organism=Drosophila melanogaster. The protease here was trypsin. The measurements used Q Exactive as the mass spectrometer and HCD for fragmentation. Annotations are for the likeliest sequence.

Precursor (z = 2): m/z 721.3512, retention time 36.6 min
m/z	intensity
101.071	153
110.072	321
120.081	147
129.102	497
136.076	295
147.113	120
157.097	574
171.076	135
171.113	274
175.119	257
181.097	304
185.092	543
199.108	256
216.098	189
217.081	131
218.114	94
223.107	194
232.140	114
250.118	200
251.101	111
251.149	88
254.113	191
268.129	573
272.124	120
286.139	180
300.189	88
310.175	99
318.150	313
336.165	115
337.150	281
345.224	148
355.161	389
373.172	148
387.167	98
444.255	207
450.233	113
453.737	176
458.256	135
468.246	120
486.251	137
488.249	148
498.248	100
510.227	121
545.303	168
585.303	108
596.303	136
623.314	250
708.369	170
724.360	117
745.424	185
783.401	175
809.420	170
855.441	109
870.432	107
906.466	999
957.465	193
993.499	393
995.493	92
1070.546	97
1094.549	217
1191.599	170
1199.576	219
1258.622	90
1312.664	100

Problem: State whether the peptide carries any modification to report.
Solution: No, nothing to report.

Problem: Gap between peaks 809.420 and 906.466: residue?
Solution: The gap comes to 97.046. The residue that fits is proline (P), residue mass 97.053.

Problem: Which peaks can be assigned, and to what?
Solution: y1 +R at 175.119, y4 +PTA at 444.255, y5 +T at 545.303, y6 +Y at 708.369, y7 +T at 809.420, y8 +P at 906.466, y8²⁺ at 453.737, y9 +S at 993.499, y10 +T at 1094.549, y11 +P at 1191.599, y11²⁺ at 596.303, b2 +YS at 251.101, y9-H2O²⁺ at 488.249, a2 at 223.107, int. SPT-H2O at 268.129, int. SPT at 286.139, int. SPTS at 373.172, immonium Y at 136.076

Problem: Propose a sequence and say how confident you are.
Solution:
- YSPTSPTYTPTAR	almost certain

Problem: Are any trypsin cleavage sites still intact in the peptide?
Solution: None present.

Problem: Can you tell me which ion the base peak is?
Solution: At m/z 906.466 the ion is y8, which denotes the last 8 residues (PTYTPTAR), charge 1+.